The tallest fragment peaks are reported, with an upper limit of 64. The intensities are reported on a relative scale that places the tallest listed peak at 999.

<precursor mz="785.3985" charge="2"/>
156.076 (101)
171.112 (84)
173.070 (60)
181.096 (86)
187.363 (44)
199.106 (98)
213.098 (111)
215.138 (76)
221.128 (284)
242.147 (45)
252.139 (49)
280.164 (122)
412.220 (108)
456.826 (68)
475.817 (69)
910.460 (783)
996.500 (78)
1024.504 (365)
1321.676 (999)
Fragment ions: 1321.676: y13; 910.460: y9; 1024.504: y10; 221.128: a2; 213.098: y2; 412.220: int(PTVN); 156.076: y1; 199.106: int(PT); 181.096: int(PT-18); 171.112: int(IG)
Suggested sequence: TFPTVNPTTGEVIGH
How sure: fairly high
Mods: none
Precursor error: -0.7 ppm
Protein: Aldehyde dehydrogenase X, mitochondrial (ALDH1B1, P30837)
Location: 53-67
Residues the ladder does not order: T1-F2, P3-V5, P7-I13

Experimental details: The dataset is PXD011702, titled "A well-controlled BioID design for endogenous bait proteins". Sample species: Homo sapiens. Proteins were subjected to digestion with trypsin. The measurements were made on Q Exactive. Processing: isotope clusters collapsed and converted to charge 1; other peaks left as measured.